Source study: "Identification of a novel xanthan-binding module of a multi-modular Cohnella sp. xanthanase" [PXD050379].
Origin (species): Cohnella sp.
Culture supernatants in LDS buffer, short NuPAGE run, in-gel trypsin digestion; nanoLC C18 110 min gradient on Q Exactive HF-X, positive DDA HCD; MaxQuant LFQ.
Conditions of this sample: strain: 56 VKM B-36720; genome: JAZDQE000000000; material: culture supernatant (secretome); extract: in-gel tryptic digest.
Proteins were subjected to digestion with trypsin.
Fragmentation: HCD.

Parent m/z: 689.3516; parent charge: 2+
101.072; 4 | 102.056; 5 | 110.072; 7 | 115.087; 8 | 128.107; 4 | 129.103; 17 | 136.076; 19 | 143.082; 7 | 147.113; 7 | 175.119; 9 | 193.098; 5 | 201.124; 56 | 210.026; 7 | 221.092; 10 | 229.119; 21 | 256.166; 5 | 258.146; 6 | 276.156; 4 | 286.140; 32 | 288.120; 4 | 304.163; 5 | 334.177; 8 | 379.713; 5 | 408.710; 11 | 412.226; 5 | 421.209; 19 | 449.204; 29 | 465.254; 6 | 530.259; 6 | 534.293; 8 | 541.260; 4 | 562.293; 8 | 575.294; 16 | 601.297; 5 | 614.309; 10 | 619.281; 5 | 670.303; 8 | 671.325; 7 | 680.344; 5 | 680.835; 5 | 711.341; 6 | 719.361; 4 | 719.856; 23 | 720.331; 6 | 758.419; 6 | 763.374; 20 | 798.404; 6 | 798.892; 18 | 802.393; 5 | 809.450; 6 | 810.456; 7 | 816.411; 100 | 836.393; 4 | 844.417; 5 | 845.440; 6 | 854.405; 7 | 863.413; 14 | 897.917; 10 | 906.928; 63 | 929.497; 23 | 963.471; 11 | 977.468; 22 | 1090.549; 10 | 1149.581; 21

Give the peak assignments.
816.411 (y7), 201.124 (a2), 286.140 (b3), 449.204 (b4), 929.497 (y8), 229.119 (b2), 1149.581 (y10), 136.076 (imm. Y), 421.209 (a4), 129.103 (y1-H2O), 575.294 (y10 2+), 408.710 (y7 2+), 221.092 (int. GY), 670.303 (int. PGEKEE), 562.293 (b5), 534.293 (a5), 334.177 (int. IGY), 147.113 (y1), 258.146 (a3), 465.254 (y8 2+), 798.404 (y7-H2O), 680.835 (precursor-NH3 2+), 102.056 (imm. E), 193.098 (int. GY-CO), 680.344 (precursor-H2O 2+), 719.361 (y6), 276.156 (y2), 541.260 (int. PGEKE)

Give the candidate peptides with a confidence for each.
- DIGYLPGEKEEK (99%)
Looks chimeric with: AAISEASPNHLGSLTNSNER, charge 3, m/z 690.01; its peaks: 143.082 (b2), 175.119 (y1), 256.166 (b3), 304.163 (y2), 619.281 (y5), 720.331 (y6), 977.468 (y9), 1090.549 (y10)